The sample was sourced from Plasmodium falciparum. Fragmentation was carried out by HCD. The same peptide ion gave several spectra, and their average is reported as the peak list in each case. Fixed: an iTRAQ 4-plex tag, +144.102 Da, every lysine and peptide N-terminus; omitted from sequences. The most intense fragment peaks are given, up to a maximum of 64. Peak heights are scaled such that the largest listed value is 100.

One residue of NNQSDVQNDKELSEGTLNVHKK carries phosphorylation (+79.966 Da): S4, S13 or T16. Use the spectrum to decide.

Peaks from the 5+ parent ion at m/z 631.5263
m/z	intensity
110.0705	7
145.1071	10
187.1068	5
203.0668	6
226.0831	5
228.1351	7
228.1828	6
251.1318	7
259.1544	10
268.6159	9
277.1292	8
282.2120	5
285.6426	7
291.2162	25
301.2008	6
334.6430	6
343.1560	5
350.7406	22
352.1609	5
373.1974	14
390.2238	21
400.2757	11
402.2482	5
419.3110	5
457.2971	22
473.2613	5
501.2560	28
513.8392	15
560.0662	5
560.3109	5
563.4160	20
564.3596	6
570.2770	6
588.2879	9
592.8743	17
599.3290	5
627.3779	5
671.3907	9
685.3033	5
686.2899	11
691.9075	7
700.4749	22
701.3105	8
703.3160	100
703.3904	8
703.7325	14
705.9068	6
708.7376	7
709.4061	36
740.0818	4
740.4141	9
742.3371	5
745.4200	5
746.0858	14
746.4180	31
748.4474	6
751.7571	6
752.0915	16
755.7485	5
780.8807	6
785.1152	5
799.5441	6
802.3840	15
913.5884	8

Localized to S13: NNQSDVQNDKELS(ph)EGTLNVHKK. Placement on S13 fits y7^2 at 564.3596 and y8^2 at 592.8743; placement on T16 does not. Take b4 at 588.2879, b5 at 703.3160 and b6 at 802.3840: this evidence fits S13 and not S4.

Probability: 0.95
Labelled peaks:
- y1, 291.2162
- y2, 563.4160
- y2^2, 282.2120
- y3, 700.4749
- y3^2, 350.7406
- y4, 799.5441
- y4^2, 400.2757
- y5, 913.5884
- y5^2, 457.2971
- y6^2, 513.8392
- y7^2, 564.3596
- y8^2, 592.8743
- b1, 259.1544
- b2, 373.1974
- b3, 501.2560
- b4, 588.2879
- b5, 703.3160
- b6, 802.3840
- b11^2, 780.8807
- y10-98^2, 691.9075
- y11-98^2, 748.4474
- b4-18, 570.2770
- b5-18, 685.3033
- b5-17, 686.2899
- a3, 473.2613
- internal-SD, 203.0668
- internal-VQ, 228.1351
- internal-KE, 402.2482
- Imm-H, 110.0705
- intact tag, 145.1071